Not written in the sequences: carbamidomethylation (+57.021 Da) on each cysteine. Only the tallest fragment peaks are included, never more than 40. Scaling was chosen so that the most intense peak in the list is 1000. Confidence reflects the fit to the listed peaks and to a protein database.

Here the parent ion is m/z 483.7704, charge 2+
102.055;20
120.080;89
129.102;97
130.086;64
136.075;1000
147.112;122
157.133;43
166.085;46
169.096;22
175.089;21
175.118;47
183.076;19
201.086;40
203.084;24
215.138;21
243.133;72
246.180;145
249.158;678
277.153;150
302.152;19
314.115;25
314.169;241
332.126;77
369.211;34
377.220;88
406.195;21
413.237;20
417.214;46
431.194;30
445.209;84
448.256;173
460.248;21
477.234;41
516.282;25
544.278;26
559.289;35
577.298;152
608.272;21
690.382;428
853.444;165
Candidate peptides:
  LYLEAMVK: 0.99
Modifications: none; Theoretical neutral mass: 965.5256 Da; Precursor mass error: +0.7 ppm; Share of listed intensity explained: 90%; Cleavages seen: 7 of 7; Measured neutral mass: 965.526 Da
Labelled peaks:
- Y immonium, 136.075
- a2, 249.158
- y6, 690.382
- internal-LEA, 314.169
- y4, 448.256
- y7, 853.444
- y5, 577.298
- b2, 277.153
- y2, 246.180
- y1, 147.112
- y1-18, 129.102
- y3, 377.220
- internal-LEAM, 445.209
- internal-EAM, 332.126
- internal-LE, 243.133
- y1-17, 130.086
- internal-YLEA, 477.234
- internal-EA, 201.086
- y5-18, 559.289
- internal-EAMV, 431.194
- internal-EAM-18, 314.115
- internal-AM, 203.084
- internal-YLE, 406.195
- internal-AM-28, 175.089
- internal-LE-28, 215.138
- E immonium, 102.055
- internal-AMV, 302.152
- internal-EA-18, 183.076

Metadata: Percoll-gradient chloroplasts from rosette leaves; lysis with PreOmics iST buffer, S-trap trypsin digestion; nanoLC (EASY-nLC 1200, Aurora 25 cm C18, 160 min gradient) on Q Exactive HF, positive ESI, data-dependent top-12 MS/MS; label-free quantification. Sample conditions: organism: Arabidopsis thaliana; strain: Col-0; material: purified chloroplasts from rosette leaves; time: about 9 weeks after sowing; medium: potting mix, short day (10 h light); extract: PreOmics iST lysis, S-trap tryptic digest. The protease used was trypsin. Spectra from Q Exactive HF, fragmentation method HCD.